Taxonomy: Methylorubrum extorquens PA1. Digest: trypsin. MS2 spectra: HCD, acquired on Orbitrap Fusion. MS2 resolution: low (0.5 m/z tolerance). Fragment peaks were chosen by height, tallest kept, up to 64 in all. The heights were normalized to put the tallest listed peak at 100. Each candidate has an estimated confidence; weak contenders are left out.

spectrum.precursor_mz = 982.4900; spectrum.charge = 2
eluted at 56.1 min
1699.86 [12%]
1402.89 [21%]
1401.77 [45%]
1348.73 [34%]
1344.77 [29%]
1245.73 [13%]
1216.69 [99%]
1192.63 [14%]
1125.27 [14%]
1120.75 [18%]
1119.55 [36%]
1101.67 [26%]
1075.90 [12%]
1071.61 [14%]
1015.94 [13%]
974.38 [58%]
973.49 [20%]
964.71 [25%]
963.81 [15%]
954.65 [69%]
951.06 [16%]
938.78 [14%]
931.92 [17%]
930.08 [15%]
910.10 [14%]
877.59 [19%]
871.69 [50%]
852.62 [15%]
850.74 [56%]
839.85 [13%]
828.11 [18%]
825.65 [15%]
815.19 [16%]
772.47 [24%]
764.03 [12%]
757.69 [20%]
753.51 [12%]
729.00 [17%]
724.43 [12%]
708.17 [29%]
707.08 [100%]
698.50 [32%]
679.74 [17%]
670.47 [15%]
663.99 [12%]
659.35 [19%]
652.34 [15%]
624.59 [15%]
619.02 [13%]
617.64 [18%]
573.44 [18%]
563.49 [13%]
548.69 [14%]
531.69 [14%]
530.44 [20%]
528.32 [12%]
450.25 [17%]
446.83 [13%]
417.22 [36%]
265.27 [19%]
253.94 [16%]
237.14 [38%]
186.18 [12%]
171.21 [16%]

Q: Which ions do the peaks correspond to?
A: 1216.69 = y11, 974.38 = precursor-NH3 2+, 850.74 = y16 2+, 871.69 = y8, 1401.77 = y13, 237.14 = a2, 417.22 = y4, 1344.77 = y12, 1101.67 = y10, 772.47 = y7, 1402.89 = y13 isotope, 973.49 = precursor-H2O 2+, 530.44 = y5, 265.27 = b2, 659.35 = y6, 450.25 = b4, 815.19 = y15 2+, 1192.63 = b11, 563.49 = b5, 1699.86 = y16

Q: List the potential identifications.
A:
1) TYANLGKDDDVLEIGANR (confidence 99%)

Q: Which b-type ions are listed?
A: b2, b4, b5 and b11.

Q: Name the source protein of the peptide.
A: DNA topoisomerase 1 (topA, A0AAX3WAC4), residues 751 to 768.

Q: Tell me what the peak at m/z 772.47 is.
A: m/z 772.47 is assigned as y7, that is, the last 7 residues (LEIGANR), charge 1+.